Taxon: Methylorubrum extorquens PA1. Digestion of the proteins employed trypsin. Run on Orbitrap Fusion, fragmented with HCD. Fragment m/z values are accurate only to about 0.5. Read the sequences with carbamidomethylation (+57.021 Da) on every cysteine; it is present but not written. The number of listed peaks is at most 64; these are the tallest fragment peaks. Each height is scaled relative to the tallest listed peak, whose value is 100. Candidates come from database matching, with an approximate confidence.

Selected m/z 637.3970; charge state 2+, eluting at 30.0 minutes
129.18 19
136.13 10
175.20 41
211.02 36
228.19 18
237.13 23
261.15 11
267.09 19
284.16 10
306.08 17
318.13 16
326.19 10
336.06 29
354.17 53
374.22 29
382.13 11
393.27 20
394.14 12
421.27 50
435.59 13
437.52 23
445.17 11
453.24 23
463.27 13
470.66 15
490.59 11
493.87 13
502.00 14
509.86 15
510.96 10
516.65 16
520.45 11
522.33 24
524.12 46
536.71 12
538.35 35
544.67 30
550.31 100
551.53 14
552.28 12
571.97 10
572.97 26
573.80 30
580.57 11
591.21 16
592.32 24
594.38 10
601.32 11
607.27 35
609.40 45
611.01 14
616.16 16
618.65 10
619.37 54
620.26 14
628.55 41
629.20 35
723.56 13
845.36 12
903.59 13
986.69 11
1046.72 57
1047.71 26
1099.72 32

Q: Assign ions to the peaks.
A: 175.20 [y1] | 211.02 [b2-NH3] | 228.19 [b2] | 453.24 [b4] | 524.12 [y9++] | 550.31 [b10++] | 552.28 [b5] | 628.55 [precursor-H2O++] | 986.69 [b9] | 1046.72 [y9] | 1047.71 [y9 isotope] | 1099.72 [b10]

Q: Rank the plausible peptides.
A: ARPQVHALLLR
Assignment confidence: strong

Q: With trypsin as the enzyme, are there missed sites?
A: No missed cleavages.

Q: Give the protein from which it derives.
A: MoxR family ATPase (KEC54_23250, A0AAX3WCK6), residues 125 to 135; the same sequence is also encoded elsewhere (other genes: 2).

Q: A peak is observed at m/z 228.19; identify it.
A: The peak at m/z 228.19 is assigned to b2, which represents the first 2 residues (AR), charge 1+.